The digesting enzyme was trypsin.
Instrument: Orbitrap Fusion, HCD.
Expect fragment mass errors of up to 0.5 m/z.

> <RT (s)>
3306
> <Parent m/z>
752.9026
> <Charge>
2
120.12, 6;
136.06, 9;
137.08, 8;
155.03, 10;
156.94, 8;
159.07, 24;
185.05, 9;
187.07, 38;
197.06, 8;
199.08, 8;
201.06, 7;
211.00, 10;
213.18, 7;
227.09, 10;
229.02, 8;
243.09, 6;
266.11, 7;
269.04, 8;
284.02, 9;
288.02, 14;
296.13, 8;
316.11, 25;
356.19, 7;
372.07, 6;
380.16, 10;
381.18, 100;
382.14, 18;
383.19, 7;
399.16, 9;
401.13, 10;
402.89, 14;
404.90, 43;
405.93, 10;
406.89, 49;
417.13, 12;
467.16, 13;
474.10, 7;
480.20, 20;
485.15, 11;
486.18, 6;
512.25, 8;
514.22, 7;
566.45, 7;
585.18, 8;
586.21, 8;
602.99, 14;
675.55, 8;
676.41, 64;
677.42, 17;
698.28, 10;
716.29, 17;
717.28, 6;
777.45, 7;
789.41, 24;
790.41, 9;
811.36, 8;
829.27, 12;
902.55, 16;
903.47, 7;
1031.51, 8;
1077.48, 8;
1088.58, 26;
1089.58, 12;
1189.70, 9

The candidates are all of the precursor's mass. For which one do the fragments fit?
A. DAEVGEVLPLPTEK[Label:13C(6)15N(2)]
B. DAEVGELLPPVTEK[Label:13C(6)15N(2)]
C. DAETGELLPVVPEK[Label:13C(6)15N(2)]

C: DAETGELLPVVPEK[Label:13C(6)15N(2)]. Number of matched b and y ions: 6 for A, 5 for B and 17 for C.

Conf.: 99%
Annotation: {"y_1": 155.03, "a_2": 159.07, "b_2": 187.07, "y_2-H2O": 266.11, "y_2": 284.02, "a_3": 288.02, "b_3": 316.11, "y_3": 381.18, "y_3 iso1": 382.14, "b_4-H2O": 399.16, "b_4": 417.13, "b_5": 474.10, "y_4": 480.20, "b_6-H2O": 585.18, "y_6": 676.41, "y_6 iso1": 677.42, "b_7-H2O": 698.28, "b_7": 716.29, "b_7 iso1": 717.28, "y_7": 789.41, "y_7 iso1": 790.41, "b_8-H2O": 811.36, "b_8": 829.27, "y_8": 902.55, "y_8 iso1": 903.47, "y_9": 1031.51, "y_10": 1088.58, "y_10 iso1": 1089.58, "y_11": 1189.70}